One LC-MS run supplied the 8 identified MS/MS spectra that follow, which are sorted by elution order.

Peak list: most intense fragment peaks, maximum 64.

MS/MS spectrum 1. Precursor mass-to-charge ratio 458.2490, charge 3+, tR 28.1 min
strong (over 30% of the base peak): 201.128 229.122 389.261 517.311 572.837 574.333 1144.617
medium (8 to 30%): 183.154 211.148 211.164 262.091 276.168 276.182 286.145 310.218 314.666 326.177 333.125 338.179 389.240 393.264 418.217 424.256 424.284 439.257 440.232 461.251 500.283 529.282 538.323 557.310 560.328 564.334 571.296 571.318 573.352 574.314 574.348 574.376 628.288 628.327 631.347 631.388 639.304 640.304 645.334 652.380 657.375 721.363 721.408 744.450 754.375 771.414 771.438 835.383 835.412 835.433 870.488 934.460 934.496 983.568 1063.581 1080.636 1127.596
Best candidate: VEPLVNM[+15.9949]GQITR (99%)
Formula: C58H101N17O19S
Calculated mass: 1371.7180 Da
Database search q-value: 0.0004
Precursor neutral mass: 1371.725 Da
Fragment ions:
- 201.128: a2
- 211.148: PL internal
- 229.122: b2
- 262.091: NM[+15.9949] internal
- 276.168: y2
- 310.218: PLV internal
- 326.177: b3
- 333.125: M[+15.9949]GQ internal
- 389.261: y3
- 418.217: y7^2
- 424.256: PLVN internal
- 439.257: b4
- 500.283: y4-NH3
- 517.311: y4
- 538.323: b5
- 557.310: y5-NH3
- 571.296: PLVNM[+15.9949] internal
- 574.333: y5
- 628.327: y11-H2O^2
- 652.380: b6
- 657.375: y6-CH4SO
- 721.363: y6
- 771.414: y7-CH4SO
- 835.412: y7
- 870.488: y8-CH4SO
- 934.460: y8
- 983.568: y9-CH4SO
- 1127.596: y10-NH3
- 1144.617: y10

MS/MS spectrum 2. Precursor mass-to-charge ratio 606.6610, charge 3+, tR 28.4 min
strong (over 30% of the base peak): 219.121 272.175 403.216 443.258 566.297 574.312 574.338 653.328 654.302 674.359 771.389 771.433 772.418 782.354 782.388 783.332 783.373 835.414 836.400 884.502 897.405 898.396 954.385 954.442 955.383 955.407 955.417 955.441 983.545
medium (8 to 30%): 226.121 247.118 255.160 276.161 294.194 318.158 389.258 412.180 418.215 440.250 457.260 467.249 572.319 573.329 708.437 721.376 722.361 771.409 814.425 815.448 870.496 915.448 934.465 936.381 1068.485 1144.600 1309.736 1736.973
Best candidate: M[+15.9949]VAKVEPLVNM[+15.9949]GQITR (99%)
Formula: C77H136N22O24S2
Calculated mass: 1816.9539 Da
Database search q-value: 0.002
Precursor neutral mass: 1816.961 Da
Fragment ions:
- 219.121: a2
- 247.118: b2
- 276.161: y2
- 318.158: b3
- 389.258: y3
- 418.215: y7^2
- 574.338: y5
- 674.359: b6
- 721.376: y6
- 771.409: b7
- 835.414: y7
- 870.496: y8-CH4SO
- 884.502: b8
- 934.465: y8
- 983.545: b9
- 1144.600: y10

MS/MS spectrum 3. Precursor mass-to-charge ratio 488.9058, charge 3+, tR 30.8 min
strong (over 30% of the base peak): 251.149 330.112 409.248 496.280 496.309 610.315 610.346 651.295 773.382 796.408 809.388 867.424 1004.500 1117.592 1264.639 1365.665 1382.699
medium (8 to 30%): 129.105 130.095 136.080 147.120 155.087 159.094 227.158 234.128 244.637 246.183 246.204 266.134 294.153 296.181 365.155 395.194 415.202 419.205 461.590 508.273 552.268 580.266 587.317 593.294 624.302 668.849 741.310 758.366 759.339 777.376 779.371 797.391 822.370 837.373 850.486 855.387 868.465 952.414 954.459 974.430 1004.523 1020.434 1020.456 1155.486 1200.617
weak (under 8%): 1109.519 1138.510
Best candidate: EAM[+15.9949]LHAWNSYVK (99%)
Formula: C66H97N17O19S
Calculated mass: 1463.6867 Da
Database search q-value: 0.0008
Precursor neutral mass: 1463.696 Da
Fragment ions:
- 129.105: y1-H2O
- 159.094: imm(W)
- 246.183: y2
- 251.149: LH internal
- 330.112: b3-H2O
- 409.248: y3
- 496.280: y4
- 508.273: LHAW internal
- 580.266: b5-H2O
- 593.294: y5-NH3
- 610.315: y5
- 624.302: y10-NH3^2
- 651.295: b6-H2O
- 779.371: y6-NH3
- 796.408: y6
- 837.373: b7-H2O
- 855.387: b7
- 867.424: y7
- 952.414: b8-NH3
- 1004.500: y8
- 1117.592: y9
- 1200.617: y10-CH4SO
- 1264.639: y10

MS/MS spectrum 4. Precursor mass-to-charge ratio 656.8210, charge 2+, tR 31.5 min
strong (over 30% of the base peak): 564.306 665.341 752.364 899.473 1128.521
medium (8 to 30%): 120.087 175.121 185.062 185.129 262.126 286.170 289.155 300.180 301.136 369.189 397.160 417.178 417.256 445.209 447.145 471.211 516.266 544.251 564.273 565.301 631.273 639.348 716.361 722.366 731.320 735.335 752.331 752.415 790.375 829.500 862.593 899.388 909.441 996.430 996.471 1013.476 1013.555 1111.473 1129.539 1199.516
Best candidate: LADNFSTFNQR (99%)
Formula: C57H85N17O19
Calculated mass: 1311.6208 Da
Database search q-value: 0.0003
Precursor neutral mass: 1311.627 Da
Fragment ions:
- 175.121: y1
- 185.129: b2
- 397.160: b4-NH3
- 544.251: b5-NH3
- 564.273: y4
- 631.273: b6-NH3
- 665.341: y5
- 731.320: b7-H2O
- 735.335: y6-NH3
- 752.364: y6
- 899.473: y7
- 996.471: y8-NH3
- 1013.476: y8
- 1111.473: y9-NH3
- 1128.521: y9
- 1129.539: y9 isotope
- 1199.516: y10

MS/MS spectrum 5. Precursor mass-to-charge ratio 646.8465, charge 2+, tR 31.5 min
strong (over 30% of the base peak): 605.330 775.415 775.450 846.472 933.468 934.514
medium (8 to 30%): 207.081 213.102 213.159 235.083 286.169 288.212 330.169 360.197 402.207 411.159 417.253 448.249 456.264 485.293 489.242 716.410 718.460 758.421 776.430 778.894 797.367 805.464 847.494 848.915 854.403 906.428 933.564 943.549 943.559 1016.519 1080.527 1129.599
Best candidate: VLM[+15.9949]SAGLSTELR (90%)
Formula: C54H97N15O19S
Calculated mass: 1291.6806 Da
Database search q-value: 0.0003
Precursor neutral mass: 1291.678 Da
Fragment ions:
- 213.159: b2
- 288.212: y2
- 360.197: b3
- 417.253: y3
- 605.330: y5
- 758.421: y7-NH3
- 775.415: b8
- 775.450: y7
- 776.430: b8 isotope
- 846.472: y8
- 933.468: y9
- 1080.527: y10

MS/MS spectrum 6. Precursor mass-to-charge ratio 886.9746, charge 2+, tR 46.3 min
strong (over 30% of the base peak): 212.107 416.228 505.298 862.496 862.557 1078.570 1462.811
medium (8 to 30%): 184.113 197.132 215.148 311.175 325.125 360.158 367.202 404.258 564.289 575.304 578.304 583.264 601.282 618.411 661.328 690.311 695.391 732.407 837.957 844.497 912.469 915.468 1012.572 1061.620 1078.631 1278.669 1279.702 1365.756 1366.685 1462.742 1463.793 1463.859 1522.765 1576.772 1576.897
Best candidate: VPNPSSITDPFITGSLK (99%)
Formula: C80H129N19O26
Calculated mass: 1771.9356 Da
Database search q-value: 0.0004
Precursor neutral mass: 1771.935 Da
Fragment ions:
- 197.132: b2
- 311.175: b3
- 360.158: DPF internal
- 404.258: y4
- 505.298: y5
- 564.289: b6-H2O
- 601.282: PSSITD internal
- 618.411: y6
- 695.391: b7
- 844.497: y8-H2O
- 862.496: y8
- 1078.570: y10
- 1278.669: y12
- 1365.756: y13
- 1462.811: y14
- 1463.793: y14 isotope
- 1576.772: y15

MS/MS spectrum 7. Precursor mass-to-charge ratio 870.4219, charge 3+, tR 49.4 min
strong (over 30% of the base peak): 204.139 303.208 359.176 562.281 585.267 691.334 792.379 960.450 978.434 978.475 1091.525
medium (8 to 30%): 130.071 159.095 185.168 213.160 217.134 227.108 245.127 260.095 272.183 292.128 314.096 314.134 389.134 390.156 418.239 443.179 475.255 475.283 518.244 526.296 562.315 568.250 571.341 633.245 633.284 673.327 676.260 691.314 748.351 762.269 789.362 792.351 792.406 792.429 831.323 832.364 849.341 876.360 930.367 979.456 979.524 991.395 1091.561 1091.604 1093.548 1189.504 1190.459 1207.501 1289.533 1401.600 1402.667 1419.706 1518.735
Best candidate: LVPFNPEYQDESVLWTESGDVGK (99%)
Formula: C118H173N27O40
Calculated mass: 2608.2333 Da
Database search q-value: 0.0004
Precursor neutral mass: 2608.244 Da
Fragment ions:
- 159.095: imm(W)
- 185.168: a2
- 204.139: y2
- 213.160: b2
- 260.095: SGD internal
- 303.208: y3
- 359.176: PFN internal
- 389.134: ESGD internal
- 418.239: y4
- 475.255: y5
- 562.281: y6
- 571.341: b5
- 585.267: PFNPE internal
- 673.327: y7-H2O
- 691.334: y7
- 792.379: y8
- 960.450: b8
- 978.434: y9
- 1091.525: y10
- 1401.600: b12-H2O
- 1402.667: b12-NH3
- 1419.706: b12
- 1518.735: b13

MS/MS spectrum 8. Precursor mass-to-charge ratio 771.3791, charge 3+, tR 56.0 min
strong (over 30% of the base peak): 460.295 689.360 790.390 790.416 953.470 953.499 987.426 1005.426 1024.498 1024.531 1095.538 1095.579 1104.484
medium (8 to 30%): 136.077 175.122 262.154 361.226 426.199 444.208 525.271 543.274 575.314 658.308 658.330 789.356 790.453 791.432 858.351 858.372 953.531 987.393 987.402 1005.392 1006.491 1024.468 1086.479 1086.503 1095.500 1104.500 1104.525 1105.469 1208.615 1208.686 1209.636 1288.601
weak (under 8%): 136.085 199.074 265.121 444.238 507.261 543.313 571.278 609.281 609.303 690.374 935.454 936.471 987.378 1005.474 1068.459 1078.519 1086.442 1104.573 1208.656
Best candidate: SPSTAVDMSEVLAAYTNDVVSR (99%)
Formula: C97H158N26O37S
Calculated mass: 2311.1002 Da
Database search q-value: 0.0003
Precursor neutral mass: 2311.115 Da
Fragment ions:
- 136.077: imm(Y)
- 175.122: y1
- 262.154: y2
- 265.121: YT internal
- 361.226: y3
- 426.199: b5-H2O
- 444.208: b5
- 460.295: y4
- 525.271: b6-H2O
- 543.274: b6
- 571.278: PSTAVD internal
- 575.314: y5
- 658.308: b7
- 689.360: y6
- 690.374: y6 isotope
- 789.356: b8
- 790.416: y7
- 791.432: y7 isotope
- 858.372: b9-H2O
- 935.454: y8-H2O
- 936.471: y8-NH3
- 953.470: y8
- 987.402: b10-H2O
- 1005.426: b10
- 1006.491: y9-H2O
- 1024.498: y9
- 1078.519: y10-NH3
- 1086.479: b11-H2O
- 1095.538: y10
- 1104.484: b11
- 1104.525: y21-NH3^2
- 1208.615: y11
- 1209.636: y11 isotope
- 1288.601: b13

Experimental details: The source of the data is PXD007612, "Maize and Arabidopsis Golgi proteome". The study covers Arabidopsis thaliana and Zea mays. The study compares the proteomes of ER and Golgi membranes isolated by flotation centrifugation from etiolated maize coleoptiles and young Arabidopsis leaves, focusing on cell wall synthesis enzymes. Maize Golgi membranes were further separated by free-flow electrophoresis into fractions to examine how the proteins are distributed across them. Proteins were digested with trypsin. Instrument: TripleTOF 5600.